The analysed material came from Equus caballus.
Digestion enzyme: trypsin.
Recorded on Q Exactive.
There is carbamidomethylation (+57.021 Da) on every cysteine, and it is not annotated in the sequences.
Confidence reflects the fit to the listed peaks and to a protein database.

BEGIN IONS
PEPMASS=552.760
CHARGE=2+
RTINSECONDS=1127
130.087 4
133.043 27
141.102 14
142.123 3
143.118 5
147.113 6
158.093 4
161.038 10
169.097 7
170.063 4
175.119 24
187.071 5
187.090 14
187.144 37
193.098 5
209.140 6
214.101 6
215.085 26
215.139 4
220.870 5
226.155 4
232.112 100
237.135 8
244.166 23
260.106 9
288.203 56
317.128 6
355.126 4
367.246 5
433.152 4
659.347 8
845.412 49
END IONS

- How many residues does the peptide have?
  It has 9 residues.

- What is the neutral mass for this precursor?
  (m/z − 1.00728) × 2 = 1103.505 Da.

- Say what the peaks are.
  a2+ (232.112), y2+ (288.203), y7+ (845.412), a1+ (133.043), y1+ (175.119), b2+ (260.106), y5+ (659.347), b3+ (317.128), GE internal (187.071), y1-NH3+ (158.093)

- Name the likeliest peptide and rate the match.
  CVGEQQDIR (confidence 99%)

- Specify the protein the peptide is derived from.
  Complement factor properdin (CFP, F6SP74), residues 359 to 367.